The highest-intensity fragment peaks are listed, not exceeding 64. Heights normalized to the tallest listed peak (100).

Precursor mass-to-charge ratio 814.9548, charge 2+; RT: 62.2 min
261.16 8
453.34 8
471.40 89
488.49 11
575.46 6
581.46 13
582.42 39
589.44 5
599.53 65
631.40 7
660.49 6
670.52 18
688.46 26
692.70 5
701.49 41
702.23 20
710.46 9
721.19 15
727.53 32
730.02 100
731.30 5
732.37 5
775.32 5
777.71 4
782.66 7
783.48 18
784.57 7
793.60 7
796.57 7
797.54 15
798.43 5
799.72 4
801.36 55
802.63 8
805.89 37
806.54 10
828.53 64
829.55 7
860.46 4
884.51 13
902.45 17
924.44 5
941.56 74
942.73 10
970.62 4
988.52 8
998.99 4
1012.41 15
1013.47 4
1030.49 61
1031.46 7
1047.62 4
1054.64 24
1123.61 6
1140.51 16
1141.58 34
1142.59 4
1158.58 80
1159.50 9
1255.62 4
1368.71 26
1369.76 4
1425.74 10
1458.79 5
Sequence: AVGPYSLITQQPLGGK 99%
Modifications: none; Calculated mass: 1627.8934 Da; Intensity explained: 85%; Bonds covered: 12 of 15; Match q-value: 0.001; Precursor neutral mass: 1627.895 Da
Interpreted peaks: 261.16: y3, 453.34: y5-H2O, 471.40: y5 or y9++, 488.49: b5, 575.46: b6, 581.46: y6-H2O, 599.53: y6, 660.49: a7, 670.52: b7-H2O, 688.46: b7, 701.49: y13++, 710.46: y7-NH3, 721.19: y14-H2O++, 727.53: y7, 730.02: y14++, 783.48: b8-H2O, 784.57: b8-H2O iso1, 801.36: b8, 805.89: p-H2O++, 828.53: y8, 829.55: y8 iso1, 884.51: b9-H2O, 902.45: b9, 924.44: y9-NH3, 941.56: y9, 942.73: y9 iso1, 1012.41: b10-H2O, 1030.49: b10, 1031.46: b10 iso1, 1054.64: y10, 1123.61: y11-H2O, 1140.51: b11-H2O, 1141.58: y11, 1142.59: y11 iso1, 1158.58: b11, 1159.50: b11 iso1, 1255.62: b12, 1368.71: b13, 1369.76: b13 iso1, 1425.74: b14, 1458.79: y14

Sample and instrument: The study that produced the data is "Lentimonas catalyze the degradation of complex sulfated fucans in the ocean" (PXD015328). The sample: organism: Lentimonas sp; material: cells; extract: soluble proteins, in-gel tryptic digest. Digestion of the proteins employed trypsin. Acquisition: CID on LTQ Orbitrap. The fragment scans are low resolution (about ±0.5 m/z).